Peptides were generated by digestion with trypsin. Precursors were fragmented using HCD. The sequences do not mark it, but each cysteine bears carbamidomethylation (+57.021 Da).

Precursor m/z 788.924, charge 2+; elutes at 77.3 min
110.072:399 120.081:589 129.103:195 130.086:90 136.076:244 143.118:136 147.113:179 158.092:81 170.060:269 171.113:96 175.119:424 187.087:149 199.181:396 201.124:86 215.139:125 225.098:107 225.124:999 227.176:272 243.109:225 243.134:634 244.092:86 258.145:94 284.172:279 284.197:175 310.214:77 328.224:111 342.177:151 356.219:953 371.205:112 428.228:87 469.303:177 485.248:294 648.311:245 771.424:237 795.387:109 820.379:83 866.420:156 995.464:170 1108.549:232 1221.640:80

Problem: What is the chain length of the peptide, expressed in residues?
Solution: 14 residues long.

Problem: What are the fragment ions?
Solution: {"b2-H2O": 225.12, "b3": 356.22, "b2": 243.13, "imm(F)": 120.08, "imm(H)": 110.07, "int IL-CO": 199.18, "y5": 485.25, "y2": 284.17, "int IL": 227.18, "y6": 648.31, "imm(Y)": 136.08, "y10": 1108.55, "y1-H2O": 129.10, "y1": 147.11, "b4": 469.30, "y9": 995.46, "y8": 866.42, "a2": 215.14, "y3": 371.21, "a3": 328.22, "y7": 795.39, "int SH": 225.10, "y1-NH3": 130.09, "y4": 428.23, "y11": 1221.64}

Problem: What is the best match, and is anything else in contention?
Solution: (ac)-SILIIEAFYGGSHK
How sure: 99%

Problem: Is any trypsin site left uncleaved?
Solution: No.

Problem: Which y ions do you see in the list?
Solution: y1, y2, y3, y4, y5, y6, y7, y8, y9, y10 and y11.